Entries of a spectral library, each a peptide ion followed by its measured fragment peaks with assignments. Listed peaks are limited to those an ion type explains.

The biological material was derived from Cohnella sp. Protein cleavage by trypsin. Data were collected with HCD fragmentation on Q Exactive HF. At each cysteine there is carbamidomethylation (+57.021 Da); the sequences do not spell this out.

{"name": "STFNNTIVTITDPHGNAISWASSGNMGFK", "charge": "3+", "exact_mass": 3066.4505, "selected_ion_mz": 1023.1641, "ions": [[120.081,35,"F immonium"],[129.102,6,"y1-H2O"],[147.113,10,"y1"],[159.092,9,"W immonium"],[161.092,8,"a2"],[189.087,14,"b2"],[229.093,6,"int NN"],[235.119,6,"int PH"],[262.119,11,"int FN"],[318.146,17,"b3-H2O"],[351.204,7,"y3"],[450.202,6,"b4"],[477.212,7,"int TFNN"],[547.212,6,"b5-NH3"],[564.244,7,"b5"],[647.276,8,"b6-H2O"],[648.266,11,"b6-NH3"],[665.294,11,"b6"],[740.333,6,"y7"],[760.363,9,"b7-H2O"],[761.352,12,"b7-NH3"],[778.374,7,"b7"],[827.371,17,"y8"],[832.390,6,"y16(2+)"],[832.885,9,"y16(2+)+i"],[860.423,8,"b8-NH3"],[871.911,15,"y17-H2O(2+)"],[872.413,19,"y17-NH3(2+)"],[880.915,100,"y17(2+)"],[898.404,10,"y9"],[988.960,11,"y19(2+)"],[1017.154,7,"parent-H2O(3+)"],[1045.489,15,"y20(2+)"],[1096.020,33,"y21(2+)"],[1145.561,50,"y22(2+)"],[1171.525,22,"y11"],[1202.098,21,"y23(2+)"],[1252.621,14,"y24(2+)"],[1284.602,7,"y12"],[1366.647,7,"y26(2+)"],[1526.714,9,"y15"],[1760.845,11,"y17"]]}
ID confidence: confident, 99%

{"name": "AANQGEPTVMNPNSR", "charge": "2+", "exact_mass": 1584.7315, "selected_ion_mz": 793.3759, "ions": [[101.072,2,"Q immonium"],[143.082,3,"b2"],[175.119,6,"y1"],[243.109,13,"int NQ"],[257.125,7,"b3"],[315.130,3,"int QGE"],[368.158,3,"b4-NH3"],[385.185,9,"b4"],[429.174,5,"int NQGE"],[442.205,3,"b5"],[473.248,18,"y4"],[508.258,4,"y9(2+)"],[543.259,4,"int PTVMN"],[554.224,13,"b6-NH3"],[571.245,9,"b6"],[587.291,11,"y5"],[718.332,15,"y6"],[784.363,9,"parent-H2O(2+)"],[817.400,4,"y7"],[998.480,5,"y9-NH3"],[1015.499,100,"y9"],[1144.543,10,"y10"],[1201.563,23,"y11"]]}
ID confidence: confident, 99%